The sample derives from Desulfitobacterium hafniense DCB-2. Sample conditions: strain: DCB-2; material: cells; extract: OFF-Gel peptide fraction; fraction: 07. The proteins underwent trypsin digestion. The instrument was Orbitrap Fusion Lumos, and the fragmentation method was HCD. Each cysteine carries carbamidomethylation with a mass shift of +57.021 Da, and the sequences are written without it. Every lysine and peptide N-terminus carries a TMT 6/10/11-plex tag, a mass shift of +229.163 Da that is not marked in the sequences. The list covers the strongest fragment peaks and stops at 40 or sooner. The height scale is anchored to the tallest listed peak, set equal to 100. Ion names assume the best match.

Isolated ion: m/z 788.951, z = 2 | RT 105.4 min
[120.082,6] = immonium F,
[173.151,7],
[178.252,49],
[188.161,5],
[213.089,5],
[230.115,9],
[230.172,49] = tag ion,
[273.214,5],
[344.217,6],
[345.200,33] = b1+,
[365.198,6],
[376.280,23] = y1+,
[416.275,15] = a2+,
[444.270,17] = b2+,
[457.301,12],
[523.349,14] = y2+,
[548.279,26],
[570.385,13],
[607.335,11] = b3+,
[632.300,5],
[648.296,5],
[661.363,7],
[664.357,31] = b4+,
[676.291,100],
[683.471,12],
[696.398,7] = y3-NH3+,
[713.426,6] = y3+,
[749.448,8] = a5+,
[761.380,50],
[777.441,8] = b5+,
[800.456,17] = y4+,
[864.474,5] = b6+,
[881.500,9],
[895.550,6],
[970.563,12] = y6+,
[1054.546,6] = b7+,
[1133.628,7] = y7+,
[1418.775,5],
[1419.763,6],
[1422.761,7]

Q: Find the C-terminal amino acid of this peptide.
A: Lysine (K).

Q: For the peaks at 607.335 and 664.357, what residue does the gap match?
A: The peaks are 57.022 apart, matching glycine (G) with residue mass 57.021.

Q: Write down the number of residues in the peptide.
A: 9 amino acid residues.

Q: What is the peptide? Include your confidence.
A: DVYGISW[+3.9949]FK, probable

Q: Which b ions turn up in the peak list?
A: b1, b2, b3, b4, b5, b6 and b7.

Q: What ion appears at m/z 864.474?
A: m/z 864.474 is b6+: the first 6 residues (DVYGIS), charge 1+.

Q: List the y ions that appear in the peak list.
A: y1, y2, y3, y4, y6 and y7.

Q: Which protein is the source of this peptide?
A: Putative RNA methylase (Dhaf_3242, B8G1K8), residues 124 to 132.